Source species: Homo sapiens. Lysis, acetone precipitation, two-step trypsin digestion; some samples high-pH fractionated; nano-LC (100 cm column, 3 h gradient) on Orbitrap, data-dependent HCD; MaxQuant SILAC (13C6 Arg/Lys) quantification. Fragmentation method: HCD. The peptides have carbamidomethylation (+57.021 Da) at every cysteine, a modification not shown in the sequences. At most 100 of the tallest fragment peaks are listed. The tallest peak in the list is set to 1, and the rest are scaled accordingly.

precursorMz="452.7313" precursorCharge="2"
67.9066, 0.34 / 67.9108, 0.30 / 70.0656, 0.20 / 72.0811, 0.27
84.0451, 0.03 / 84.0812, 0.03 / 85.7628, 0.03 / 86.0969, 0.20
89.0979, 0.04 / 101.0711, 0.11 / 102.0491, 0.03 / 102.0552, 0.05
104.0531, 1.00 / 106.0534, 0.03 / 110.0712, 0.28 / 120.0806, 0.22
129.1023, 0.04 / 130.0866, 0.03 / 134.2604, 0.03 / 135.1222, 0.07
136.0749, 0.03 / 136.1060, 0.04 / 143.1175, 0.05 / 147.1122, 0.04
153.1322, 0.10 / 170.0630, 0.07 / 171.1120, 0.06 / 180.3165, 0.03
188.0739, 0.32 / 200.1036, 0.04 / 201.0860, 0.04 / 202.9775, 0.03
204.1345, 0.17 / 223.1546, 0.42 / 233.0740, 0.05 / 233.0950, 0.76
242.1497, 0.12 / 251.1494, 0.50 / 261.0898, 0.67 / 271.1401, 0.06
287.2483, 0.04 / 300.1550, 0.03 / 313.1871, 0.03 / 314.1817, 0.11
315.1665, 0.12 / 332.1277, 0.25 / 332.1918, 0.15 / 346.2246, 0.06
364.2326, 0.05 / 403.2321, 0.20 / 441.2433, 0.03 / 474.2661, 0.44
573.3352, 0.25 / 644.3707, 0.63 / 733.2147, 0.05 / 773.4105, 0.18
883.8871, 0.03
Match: MEAVAAQGK
Conf.: firm, 99%
Close rivals: none close
Modified residues: none
Formula: C37H65N11O13S
Precursor mass error: -0.4 ppm
Explained intensity: 62%
Neutral mass: 903.448 Da
Assignments:
| m/z | ion |
|---|---|
| 147.11 | y1 |
| 204.13 | y2 |
| 332.19 | y3 |
| 403.23 | y4 |
| 474.27 | y5 |
| 573.34 | y6 |
| 644.37 | y7 |
| 773.41 | y8 |
| 261.09 | b2 |
| 332.13 | b3 |
| 129.10 | y1-H2O |
| 130.09 | y1-NH3 |
| 314.18 | y3-H2O |
| 315.17 | y3-NH3 |
| 233.10 | a2 |
| 143.12 | internal-AV-CO |
| 171.11 | internal-AV |
| 200.10 | internal-AQ |
| 201.09 | internal-EA |
| 242.15 | internal-AVA |
| 271.14 | internal-AAQ |
| 300.16 | internal-EAV |
| 313.19 | internal-AVAA |
| 72.08 | immonium V |
| 84.05 | immonium E-H2O |
| 84.08 | immonium K-NH3 |
| 101.07 | immonium Q |
| 102.06 | immonium E |
| 104.05 | immonium M |